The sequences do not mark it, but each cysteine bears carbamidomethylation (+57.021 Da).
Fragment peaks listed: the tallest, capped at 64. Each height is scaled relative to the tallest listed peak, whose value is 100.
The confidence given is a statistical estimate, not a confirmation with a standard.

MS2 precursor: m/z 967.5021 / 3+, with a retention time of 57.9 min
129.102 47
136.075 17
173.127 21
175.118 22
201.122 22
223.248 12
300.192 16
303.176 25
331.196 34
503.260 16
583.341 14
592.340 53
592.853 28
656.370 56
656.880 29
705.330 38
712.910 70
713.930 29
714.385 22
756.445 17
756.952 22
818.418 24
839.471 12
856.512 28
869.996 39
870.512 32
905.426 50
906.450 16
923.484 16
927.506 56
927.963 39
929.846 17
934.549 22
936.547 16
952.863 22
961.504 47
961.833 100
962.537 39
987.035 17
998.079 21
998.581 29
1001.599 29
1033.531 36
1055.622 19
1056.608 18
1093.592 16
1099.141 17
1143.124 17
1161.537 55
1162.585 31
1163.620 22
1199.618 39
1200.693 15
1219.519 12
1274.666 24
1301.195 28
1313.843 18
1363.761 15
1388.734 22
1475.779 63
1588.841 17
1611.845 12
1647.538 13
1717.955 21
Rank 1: LRSEIDNVKKQISNLQQSISDAEQR as its M+1 isotope, 90%
PTMs: none; Formula: C120H207N39O44; Theoretical neutral mass: 2898.5159 Da; Matched intensity: 41%; Neutral mass: 2899.484 Da (M+1 peak); Order not fixed by the main ion series: L1-D6, N7-V8, N14-L15, S18-I19, S20-D21, A22-E23
Matched peaks: y1 = 175.118, y2 = 303.176, y4 = 503.260, b10-H2O(2+) = 583.341, b10(2+) = 592.340, b11(2+) = 656.370, y6 = 705.330, b12(2+) = 712.910, b6 = 714.385, b13(2+) = 756.445, b13(2+) iso1 = 756.952, b15(2+) = 869.996, y8 = 905.426, b8 = 927.506, prec-NH3(3+) = 961.504, prec-NH3(3+) iso1 = 961.833, y17(2+) = 987.035, y19(2+) = 1093.592, y10 = 1161.537

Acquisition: The sample derives from Homo sapiens. Digestion of the proteins employed trypsin. MS/MS fragmentation: HCD.